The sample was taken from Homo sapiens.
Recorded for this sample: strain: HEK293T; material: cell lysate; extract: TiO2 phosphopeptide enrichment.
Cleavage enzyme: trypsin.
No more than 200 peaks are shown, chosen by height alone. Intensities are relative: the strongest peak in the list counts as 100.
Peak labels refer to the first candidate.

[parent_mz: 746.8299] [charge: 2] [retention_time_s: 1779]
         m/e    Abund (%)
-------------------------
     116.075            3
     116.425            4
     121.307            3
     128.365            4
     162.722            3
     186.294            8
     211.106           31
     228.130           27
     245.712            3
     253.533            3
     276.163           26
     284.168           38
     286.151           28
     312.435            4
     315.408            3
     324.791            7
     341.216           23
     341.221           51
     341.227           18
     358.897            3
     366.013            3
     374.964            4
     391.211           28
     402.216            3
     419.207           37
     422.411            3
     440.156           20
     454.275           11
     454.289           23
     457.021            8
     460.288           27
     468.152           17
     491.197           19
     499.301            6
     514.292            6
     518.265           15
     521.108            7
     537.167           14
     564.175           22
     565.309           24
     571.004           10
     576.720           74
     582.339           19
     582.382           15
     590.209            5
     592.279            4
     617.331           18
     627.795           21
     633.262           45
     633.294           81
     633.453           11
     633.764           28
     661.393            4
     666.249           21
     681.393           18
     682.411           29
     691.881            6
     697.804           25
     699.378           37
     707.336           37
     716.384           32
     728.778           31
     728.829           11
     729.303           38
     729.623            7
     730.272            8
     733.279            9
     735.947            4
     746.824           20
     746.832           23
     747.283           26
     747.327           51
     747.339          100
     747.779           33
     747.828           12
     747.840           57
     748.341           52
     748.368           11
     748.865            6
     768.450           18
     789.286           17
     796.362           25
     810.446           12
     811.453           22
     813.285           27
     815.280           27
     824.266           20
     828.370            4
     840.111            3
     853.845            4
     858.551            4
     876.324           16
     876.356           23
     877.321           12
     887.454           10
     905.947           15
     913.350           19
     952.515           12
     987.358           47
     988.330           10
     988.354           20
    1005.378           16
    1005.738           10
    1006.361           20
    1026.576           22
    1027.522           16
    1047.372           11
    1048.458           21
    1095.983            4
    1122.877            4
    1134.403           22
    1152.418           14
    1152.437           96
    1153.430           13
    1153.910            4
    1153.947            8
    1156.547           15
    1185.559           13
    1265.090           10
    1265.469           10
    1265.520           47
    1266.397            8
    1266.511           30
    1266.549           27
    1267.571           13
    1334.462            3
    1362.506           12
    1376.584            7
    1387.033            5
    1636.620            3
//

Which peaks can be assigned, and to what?
211.11: b2-NH3
228.13: b2
276.16: y2
341.22: b3
576.72: y8^2
617.33: b5
633.26: y9^2
633.29: y5
633.76: y9^2 isotope
746.82: p^2
876.32: y6
877.32: y6 isotope
987.36: y7-H2O
988.33: y7-NH3
988.35: y7-H2O isotope
1005.38: y7
1152.44: y8
1153.43: y8 isotope
1265.52: y9

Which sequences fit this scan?
- VQIFEY(ph)NENTR	almost certain, 99%

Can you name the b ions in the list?
b2, b3 and b5.

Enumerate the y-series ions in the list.
y2, y5, y6, y7, y8 and y9.